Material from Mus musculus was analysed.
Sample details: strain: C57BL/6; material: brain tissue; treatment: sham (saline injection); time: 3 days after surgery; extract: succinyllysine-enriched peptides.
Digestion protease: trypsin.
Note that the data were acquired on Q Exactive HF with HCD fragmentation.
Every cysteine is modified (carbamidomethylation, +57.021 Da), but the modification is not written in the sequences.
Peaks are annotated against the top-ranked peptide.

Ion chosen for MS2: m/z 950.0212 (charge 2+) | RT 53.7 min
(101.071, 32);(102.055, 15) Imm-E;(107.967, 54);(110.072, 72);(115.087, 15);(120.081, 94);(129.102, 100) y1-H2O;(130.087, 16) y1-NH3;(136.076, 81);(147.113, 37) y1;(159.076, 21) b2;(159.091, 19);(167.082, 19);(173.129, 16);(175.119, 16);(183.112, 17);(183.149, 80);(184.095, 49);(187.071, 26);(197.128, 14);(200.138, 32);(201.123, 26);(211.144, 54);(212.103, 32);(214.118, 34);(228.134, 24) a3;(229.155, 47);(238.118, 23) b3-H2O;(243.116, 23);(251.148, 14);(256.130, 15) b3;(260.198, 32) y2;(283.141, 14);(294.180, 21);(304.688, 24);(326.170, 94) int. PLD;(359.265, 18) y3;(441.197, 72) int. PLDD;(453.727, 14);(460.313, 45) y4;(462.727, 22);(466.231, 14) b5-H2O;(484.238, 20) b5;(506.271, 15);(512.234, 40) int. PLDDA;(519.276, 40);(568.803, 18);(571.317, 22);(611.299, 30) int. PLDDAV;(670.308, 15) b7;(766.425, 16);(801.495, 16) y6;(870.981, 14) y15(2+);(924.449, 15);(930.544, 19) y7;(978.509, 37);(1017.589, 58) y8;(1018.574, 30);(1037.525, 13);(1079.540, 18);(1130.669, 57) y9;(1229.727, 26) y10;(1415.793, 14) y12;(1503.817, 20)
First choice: ASPLDDAVLSELK(succ)TVLK (confidence 0.90)
Modifications: succinylation on K13 | Chemical formula: C84H143N19O30 | Calculated mass: 1898.0248 Da | Error: +1.6 ppm | Cleavages seen: 12 of 16 | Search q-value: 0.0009 | Species: Mus musculus | Precursor neutral mass: 1898.028 Da | Termini: one end was not made by the enzyme